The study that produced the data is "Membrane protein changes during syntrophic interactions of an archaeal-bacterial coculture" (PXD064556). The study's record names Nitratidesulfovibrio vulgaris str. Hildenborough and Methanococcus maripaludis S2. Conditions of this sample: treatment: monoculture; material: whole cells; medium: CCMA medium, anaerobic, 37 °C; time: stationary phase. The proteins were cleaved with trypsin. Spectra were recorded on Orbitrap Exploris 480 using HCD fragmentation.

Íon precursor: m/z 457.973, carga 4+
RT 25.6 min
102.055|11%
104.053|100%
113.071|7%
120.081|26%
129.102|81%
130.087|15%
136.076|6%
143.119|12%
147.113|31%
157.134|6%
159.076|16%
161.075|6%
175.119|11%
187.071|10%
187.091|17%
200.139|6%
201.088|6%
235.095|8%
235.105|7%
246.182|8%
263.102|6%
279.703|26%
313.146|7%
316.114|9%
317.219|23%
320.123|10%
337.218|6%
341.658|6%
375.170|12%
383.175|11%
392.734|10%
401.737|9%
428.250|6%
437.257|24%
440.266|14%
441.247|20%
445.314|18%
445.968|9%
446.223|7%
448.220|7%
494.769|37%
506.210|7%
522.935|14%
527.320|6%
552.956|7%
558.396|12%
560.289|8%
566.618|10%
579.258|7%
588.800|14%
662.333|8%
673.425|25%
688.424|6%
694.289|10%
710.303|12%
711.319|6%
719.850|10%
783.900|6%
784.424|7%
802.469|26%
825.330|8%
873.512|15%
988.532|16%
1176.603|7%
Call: MMKDFGMDAEDLKAVK - secure
Modifications: none
Monoisotopic mass: 1827.8569 Da
Share of listed intensity explained: 80%
Cleavages seen: 15 of 15
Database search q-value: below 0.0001
Protein match: Nascent polypeptide-associated complex protein (nac, Q6M0I0)
Residues: 19-34
Protein's organism: Methanococcus maripaludis
Observed mass: 1827.863 Da
Stretches of unproven order: none
Ions assigned: imm E at 102.055; imm M at 104.053; imm F at 120.081; y1-H2O at 129.102; y1-NH3 at 130.087; y1 at 147.113; internal DA-CO at 159.076; internal DA at 187.071; b3-H2O²⁺ at 187.091; internal KA at 200.139; internal AE at 201.088; a2 at 235.095; y2 at 246.182; internal DF at 263.102; y5²⁺ at 279.703; internal DAE at 316.114; y3 at 317.219; internal DFG at 320.123; y6²⁺ at 337.218; internal MKD at 375.170; y7-H2O²⁺ at 392.734; y7²⁺ at 401.737; y8-H2O²⁺ at 428.250; y8²⁺ at 437.257; y4 at 445.314; internal KDFG at 448.220; y9²⁺ at 494.769; b4 at 506.210; y14³⁺ at 522.935; y5 at 558.396; y10²⁺ at 560.289; y15³⁺ at 566.618; y11²⁺ at 588.800; y12²⁺ at 662.333; y6 at 673.425; b6 at 710.303; y13²⁺ at 719.850; y14²⁺ at 783.900; y7 at 802.469; y8 at 873.512; y9 at 988.532; y11 at 1176.603